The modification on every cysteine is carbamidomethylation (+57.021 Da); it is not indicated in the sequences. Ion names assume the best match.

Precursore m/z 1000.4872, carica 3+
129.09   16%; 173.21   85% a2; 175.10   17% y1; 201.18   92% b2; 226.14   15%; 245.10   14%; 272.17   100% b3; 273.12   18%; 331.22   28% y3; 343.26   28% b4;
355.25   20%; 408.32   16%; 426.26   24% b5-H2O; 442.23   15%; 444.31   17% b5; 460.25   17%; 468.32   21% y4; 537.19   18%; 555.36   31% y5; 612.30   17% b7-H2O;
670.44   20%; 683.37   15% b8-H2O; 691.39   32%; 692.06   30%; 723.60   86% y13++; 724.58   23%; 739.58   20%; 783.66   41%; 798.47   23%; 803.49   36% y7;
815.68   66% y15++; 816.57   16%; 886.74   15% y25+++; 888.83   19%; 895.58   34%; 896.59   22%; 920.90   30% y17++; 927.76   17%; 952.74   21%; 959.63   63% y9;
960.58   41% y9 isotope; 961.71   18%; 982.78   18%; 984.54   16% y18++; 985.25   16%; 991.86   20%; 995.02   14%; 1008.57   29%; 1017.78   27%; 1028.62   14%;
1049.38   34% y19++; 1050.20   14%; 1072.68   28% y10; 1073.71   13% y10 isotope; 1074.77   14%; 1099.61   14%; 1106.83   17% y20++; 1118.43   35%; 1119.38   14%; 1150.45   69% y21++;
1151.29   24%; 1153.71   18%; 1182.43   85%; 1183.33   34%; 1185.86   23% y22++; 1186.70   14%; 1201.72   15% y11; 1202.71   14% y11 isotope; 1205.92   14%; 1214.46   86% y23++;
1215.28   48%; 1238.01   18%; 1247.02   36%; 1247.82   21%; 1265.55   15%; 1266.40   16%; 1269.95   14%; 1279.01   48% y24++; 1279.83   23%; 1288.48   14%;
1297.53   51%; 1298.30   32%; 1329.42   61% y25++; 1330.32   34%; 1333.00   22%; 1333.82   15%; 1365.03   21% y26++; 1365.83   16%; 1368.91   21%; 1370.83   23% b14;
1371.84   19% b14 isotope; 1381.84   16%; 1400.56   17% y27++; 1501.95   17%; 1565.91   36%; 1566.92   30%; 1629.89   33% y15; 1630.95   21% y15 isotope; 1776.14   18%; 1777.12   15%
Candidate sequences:
#1 SLAATEGASDEKPIPSPM[Oxidation]ELGVTM[Oxidation]SHGVR [very high]
PTMs: oxidation on M18 and oxidation on M24; Molecular formula: C125H207N35O46S2; Mass error: +0.7 ppm; Intensity explained: 49%; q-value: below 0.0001; Protein: Rhoptry metalloprotease toxolysin TLN1 (TLN1, S8G9G0); Residues: 709-737; Measured neutral mass: 2998.440 Da

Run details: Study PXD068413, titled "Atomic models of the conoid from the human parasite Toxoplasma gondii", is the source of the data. Organism: Toxoplasma gondii. Protease used: trypsin. MS used: Orbitrap Eclipse. Fragments were measured at unit resolution, so match them within 0.5 m/z.